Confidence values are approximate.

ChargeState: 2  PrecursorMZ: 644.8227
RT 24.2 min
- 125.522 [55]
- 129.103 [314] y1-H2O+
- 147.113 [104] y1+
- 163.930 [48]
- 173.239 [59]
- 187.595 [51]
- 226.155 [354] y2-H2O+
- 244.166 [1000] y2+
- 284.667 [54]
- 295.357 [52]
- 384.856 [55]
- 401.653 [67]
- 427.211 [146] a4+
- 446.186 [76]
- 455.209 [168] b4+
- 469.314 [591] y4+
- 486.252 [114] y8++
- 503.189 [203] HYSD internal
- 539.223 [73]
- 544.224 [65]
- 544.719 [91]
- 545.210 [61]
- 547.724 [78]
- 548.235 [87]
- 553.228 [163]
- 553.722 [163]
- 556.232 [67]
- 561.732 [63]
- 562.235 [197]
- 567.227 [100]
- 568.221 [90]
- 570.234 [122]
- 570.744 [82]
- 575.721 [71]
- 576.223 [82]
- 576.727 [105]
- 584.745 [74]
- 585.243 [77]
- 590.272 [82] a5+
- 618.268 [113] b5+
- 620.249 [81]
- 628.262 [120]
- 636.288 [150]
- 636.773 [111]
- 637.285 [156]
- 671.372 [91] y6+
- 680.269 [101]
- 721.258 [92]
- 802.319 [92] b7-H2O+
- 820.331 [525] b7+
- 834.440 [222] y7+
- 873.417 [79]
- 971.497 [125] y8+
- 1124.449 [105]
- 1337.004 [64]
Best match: VSMHYSDPKPK
Estimated confidence: 99%
Elemental formula: C57H89N15O17S
Precursor error: +2.1 ppm
Bonds covered: 6 of 10
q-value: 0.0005
From protein: RNA-binding protein 10 (RBM10, P98175)
Organism: Homo sapiens
Precursor neutral mass: 1287.631 Da
Stretches of unproven order: V1-M3, S6-D7, P8-K9

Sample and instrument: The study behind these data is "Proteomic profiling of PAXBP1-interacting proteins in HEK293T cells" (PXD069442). Derived from Homo sapiens. Experimental condition: strain: HEK293T; material: cells; extract: in-gel tryptic digest of gel slices. The peptides result from digestion with trypsin. Run on Orbitrap Fusion, fragmented with HCD.